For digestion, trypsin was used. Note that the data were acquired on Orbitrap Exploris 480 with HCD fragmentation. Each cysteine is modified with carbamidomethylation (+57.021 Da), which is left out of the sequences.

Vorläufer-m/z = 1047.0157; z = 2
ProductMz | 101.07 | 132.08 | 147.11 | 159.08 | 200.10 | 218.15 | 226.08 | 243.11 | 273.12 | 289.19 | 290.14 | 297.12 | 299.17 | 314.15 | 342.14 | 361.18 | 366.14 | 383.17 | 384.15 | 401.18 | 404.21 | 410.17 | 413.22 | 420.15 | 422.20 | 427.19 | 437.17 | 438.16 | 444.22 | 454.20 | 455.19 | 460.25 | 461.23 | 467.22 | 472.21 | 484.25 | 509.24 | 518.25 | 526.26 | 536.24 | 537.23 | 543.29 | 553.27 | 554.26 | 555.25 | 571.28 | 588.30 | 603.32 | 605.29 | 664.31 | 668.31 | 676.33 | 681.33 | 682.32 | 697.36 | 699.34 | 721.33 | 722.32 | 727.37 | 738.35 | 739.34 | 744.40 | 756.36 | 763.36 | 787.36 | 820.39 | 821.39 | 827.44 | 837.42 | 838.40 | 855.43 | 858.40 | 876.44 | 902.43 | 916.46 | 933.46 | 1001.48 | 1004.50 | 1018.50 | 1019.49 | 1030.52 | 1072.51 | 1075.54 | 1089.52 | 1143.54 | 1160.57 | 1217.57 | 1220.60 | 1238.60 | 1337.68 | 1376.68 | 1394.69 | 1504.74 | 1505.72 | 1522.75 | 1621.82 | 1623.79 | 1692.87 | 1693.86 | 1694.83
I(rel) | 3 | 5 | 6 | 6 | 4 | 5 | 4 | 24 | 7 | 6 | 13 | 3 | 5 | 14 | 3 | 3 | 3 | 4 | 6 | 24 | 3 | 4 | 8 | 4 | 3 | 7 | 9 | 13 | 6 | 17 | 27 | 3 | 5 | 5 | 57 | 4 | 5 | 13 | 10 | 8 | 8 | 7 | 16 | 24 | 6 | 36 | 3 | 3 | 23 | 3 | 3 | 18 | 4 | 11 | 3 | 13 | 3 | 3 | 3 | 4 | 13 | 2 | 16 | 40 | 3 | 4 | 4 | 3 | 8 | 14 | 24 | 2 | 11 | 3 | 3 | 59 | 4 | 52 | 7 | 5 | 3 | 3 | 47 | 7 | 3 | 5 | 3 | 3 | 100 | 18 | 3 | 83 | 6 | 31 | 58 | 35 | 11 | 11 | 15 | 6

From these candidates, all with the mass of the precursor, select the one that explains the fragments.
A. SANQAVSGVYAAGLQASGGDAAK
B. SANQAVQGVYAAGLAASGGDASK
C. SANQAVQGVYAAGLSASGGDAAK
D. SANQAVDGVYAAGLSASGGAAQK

C
Tally of matched b and y ions: 16 for A, 24 for B, 30 for C and 9 for D.

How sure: 0.99
Annotation:
ion	m/z
imm. Q	101.07
y1	147.11
b2	159.08
internal QA	200.10
y2	218.15
internal NQ	243.11
b3	273.12
y3	289.19
internal QAV	299.17
internal ANQ	314.15
b4-H2O	383.17
b4-NH3	384.15
b4	401.18
y4	404.21
a5	444.22
b5-H2O	454.20
b5-NH3	455.19
y5	461.23
b5	472.21
y6	518.25
a6	543.29
b6-H2O	553.27
b6-NH3	554.26
b6	571.28
y7	605.29
y8	676.33
b7-H2O	681.33
b7-NH3	682.32
b7	699.34
b8-H2O	738.35
b8-NH3	739.34
b8	756.36
y9	763.36
a9	827.44
b9-H2O	837.42
b9-NH3	838.40
b9	855.43
y10	876.44
y11	933.46
b10-NH3	1001.48
y12	1004.50
b10	1018.50
b11-NH3	1072.51
y13	1075.54
b11	1089.52
b12-NH3	1143.54
b12	1160.57
y14-H2O	1220.60
y14	1238.60
y15	1337.68
y16-H2O	1376.68
y16	1394.69
y17-H2O	1504.74
y17-NH3	1505.72
y17	1522.75
y18	1621.82
y19	1692.87
y19 13C	1693.86